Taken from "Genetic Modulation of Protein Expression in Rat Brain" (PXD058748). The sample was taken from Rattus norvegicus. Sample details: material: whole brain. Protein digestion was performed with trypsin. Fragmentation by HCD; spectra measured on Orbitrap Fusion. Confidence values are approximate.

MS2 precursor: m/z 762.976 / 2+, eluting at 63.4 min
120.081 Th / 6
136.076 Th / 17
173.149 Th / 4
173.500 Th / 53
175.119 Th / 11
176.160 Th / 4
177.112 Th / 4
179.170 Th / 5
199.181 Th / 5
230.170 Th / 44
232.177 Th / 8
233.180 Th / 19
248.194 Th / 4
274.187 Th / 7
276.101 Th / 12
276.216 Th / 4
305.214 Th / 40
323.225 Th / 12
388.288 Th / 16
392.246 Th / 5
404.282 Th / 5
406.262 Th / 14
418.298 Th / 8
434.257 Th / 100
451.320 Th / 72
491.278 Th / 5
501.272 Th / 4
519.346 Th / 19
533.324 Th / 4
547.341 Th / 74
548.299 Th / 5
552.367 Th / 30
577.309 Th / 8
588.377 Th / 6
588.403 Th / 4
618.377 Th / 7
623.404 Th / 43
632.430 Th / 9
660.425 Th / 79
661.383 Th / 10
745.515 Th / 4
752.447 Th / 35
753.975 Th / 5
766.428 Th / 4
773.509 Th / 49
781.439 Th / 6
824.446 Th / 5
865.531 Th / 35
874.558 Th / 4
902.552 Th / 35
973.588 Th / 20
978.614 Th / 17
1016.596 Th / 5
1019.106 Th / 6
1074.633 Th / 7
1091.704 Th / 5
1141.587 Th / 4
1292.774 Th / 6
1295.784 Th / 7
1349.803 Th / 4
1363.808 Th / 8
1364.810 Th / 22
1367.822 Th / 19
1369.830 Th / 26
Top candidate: [+304.2071]-EIIIEATK[+304.2071] (0.99)
Monoisotopic mass: 1523.9420 Da
Intensity explained: 62%
Cleavages seen: 7 of 7
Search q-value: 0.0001
Species: Rattus norvegicus
Precursor neutral mass: 1523.937 Da
Order not shown by the fragments: none
Annotated peaks: 305.214 (tag ion), 406.262 (a1), 434.257 (b1), 451.320 (y1), 519.346 (a2), 547.341 (b2), 552.367 (y2), 623.404 (y3), 632.430 (a3), 660.425 (b3), 745.515 (a4), 752.447 (y4), 753.975 (prec-H2O^2), 773.509 (b4), 865.531 (y5), 874.558 (a5), 902.552 (b5), 973.588 (b6), 978.614 (y6), 1074.633 (b7), 1091.704 (y7)